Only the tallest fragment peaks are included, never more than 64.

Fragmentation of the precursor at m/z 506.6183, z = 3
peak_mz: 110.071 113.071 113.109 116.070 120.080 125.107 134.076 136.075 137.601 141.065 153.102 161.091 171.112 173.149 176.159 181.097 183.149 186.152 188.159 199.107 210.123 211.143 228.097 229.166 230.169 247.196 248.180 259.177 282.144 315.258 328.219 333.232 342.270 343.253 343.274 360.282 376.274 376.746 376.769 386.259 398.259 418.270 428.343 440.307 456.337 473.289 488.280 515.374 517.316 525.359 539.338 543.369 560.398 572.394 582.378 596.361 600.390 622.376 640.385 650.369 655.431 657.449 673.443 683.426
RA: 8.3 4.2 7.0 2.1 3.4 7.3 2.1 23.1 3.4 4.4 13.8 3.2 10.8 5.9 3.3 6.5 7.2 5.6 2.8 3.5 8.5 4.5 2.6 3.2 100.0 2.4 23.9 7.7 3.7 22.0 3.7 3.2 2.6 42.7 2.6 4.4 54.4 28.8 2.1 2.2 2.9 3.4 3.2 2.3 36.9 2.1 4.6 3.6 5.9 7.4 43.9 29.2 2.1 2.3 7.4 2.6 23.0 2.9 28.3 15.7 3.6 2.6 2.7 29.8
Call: [TMT6plex]-ILSGT[Phospho]PTYK[TMT6plex]
Conf.: very high
Competing matches: -
Formula: C61[13C]8H115N12[15N]2O21P
Share of listed intensity explained: 67%
Cleavages seen: 7 of 8
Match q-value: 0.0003
Species: Homo sapiens
Observed mass: 1516.833 Da
Order taken from the database: T5-P6
Peak labels:
136.075,imm. Y
171.112,internal PT-CO
181.097,internal PT-H2O
199.107,internal PT
230.169,whole tag
315.258,a1
343.253,b1
376.274,y1
428.343,a2
456.337,b2
515.374,a3
525.359,b3-H2O
539.338,y2
543.369,b3
572.394,a4
582.378,b4-H2O
600.390,b4
622.376,y3-H2O
640.385,y3
683.426,b5-H3PO4

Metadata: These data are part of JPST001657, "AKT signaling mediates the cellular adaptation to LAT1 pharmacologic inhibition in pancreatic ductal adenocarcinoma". Sample: Homo sapiens. Protein cleavage by trypsin. Instrument for these spectra: Q Exactive.